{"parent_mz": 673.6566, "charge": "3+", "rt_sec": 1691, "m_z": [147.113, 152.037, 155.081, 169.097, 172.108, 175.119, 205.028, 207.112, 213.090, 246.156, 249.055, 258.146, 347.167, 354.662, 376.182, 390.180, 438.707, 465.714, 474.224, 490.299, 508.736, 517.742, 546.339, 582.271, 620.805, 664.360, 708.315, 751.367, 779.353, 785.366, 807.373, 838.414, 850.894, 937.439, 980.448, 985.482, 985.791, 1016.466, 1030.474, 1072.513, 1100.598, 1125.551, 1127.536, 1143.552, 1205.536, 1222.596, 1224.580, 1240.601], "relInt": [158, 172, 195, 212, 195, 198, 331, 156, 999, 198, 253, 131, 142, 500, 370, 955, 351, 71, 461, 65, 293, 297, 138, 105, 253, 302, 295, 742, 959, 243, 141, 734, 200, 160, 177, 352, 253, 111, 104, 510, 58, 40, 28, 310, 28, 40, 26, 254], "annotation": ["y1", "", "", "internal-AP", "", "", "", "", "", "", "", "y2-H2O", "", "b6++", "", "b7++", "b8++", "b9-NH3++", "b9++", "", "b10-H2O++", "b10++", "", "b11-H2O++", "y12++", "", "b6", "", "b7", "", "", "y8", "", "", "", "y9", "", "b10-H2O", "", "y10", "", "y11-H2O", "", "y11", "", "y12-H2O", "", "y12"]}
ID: HNRDANAPASFSSSSTLEK
Confidence in the match: very likely
Mods: none
Elemental formula: C83H131N27O32
Calculated monoisotopic mass: 2017.9453 Da
Share of listed intensity explained: 56%
Bonds covered: 7 of 18
Protein: PRKC apoptosis WT1 regulator protein (Pawr, Q925B0)
Protein positions: 245-263
Precursor neutral mass: 2017.948 Da
Residues whose order the peaks leave open: H1-N6, S12-E18

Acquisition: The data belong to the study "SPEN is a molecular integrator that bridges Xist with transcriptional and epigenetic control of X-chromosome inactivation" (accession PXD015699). Sample origin: Mus musculus. The sample: material: nuclear extract; extract: GFP-trap immunoprecipitate. Cleaved with trypsin. Instrument: Q Exactive HF-X; fragmentation: HCD.